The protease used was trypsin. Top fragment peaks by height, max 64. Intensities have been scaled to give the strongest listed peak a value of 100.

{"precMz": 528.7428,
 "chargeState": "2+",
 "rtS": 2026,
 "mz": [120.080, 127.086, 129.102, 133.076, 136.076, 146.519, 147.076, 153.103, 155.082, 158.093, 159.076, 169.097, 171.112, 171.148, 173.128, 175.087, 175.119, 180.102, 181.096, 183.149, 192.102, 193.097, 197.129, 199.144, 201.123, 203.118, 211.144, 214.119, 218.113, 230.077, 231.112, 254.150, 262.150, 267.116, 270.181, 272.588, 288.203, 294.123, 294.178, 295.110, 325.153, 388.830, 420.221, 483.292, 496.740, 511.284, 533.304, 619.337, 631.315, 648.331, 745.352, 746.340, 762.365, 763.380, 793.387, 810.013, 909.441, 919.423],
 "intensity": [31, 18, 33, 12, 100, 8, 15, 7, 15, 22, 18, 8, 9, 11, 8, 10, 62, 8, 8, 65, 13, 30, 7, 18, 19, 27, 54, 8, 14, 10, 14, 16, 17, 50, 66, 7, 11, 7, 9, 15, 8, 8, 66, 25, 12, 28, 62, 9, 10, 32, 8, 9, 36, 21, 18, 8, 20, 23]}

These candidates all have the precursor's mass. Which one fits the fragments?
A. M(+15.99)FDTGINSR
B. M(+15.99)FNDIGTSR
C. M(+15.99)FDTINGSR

(B)
Matched b and y ions stand at 5 for A, 8 for B and 5 for C.

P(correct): 99%
Annotation:
420.221  y4
175.119  y1
533.304  y5
267.116  a2
762.365  y7
648.331  y6
120.080  imm. F
158.093  y1-NH3
909.441  y8
262.150  y2
295.110  b2
231.112  b2-CH4SO
496.740  precursor-CH4SO^2
745.352  y7-NH3